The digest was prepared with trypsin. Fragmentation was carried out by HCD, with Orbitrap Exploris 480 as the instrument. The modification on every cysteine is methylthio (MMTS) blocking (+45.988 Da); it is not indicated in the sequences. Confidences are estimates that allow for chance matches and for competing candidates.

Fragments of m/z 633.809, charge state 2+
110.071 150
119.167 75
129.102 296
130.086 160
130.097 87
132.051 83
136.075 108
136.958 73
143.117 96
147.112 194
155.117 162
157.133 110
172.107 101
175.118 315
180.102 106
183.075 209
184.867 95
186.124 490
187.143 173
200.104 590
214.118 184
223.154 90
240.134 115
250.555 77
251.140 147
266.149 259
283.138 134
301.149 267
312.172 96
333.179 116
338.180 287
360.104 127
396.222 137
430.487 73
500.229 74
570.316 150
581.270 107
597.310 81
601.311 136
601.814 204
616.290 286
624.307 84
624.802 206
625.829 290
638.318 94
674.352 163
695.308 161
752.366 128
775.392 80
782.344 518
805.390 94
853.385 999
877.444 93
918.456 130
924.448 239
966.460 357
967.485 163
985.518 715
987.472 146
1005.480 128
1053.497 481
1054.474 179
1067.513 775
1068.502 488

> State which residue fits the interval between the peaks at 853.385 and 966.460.
That is a gap of 113.075, so it matches leucine or isoleucine (L/I) (residue mass 113.084).

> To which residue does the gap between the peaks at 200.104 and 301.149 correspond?
Peak-to-peak difference 101.045; matches threonine (T), residue mass 101.048.

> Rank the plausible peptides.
{"AQTLASNQDYR": "99%"}

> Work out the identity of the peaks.
* 175.118 = y1
* 338.180 = y2
* 581.270 = y4
* 695.308 = y5
* 782.344 = y6
* 853.385 = y7
* 966.460 = y8
* 1067.513 = y9
* 200.104 = b2
* 301.149 = b3
* 183.075 = b2-NH3
* 283.138 = b3-H2O
* 396.222 = b4-H2O
* 172.107 = a2
* 624.802 = precursor-H2O++
* 136.075 = imm. Y

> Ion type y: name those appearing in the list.
y1, y2, y4, y5, y6, y7, y8 and y9.

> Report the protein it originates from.
Nebulin-related anchoring protein (Nrap, D4A4K6), residues 1127 to 1137.

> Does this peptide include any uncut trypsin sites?
No missed cleavages.

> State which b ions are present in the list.
b2 and b3.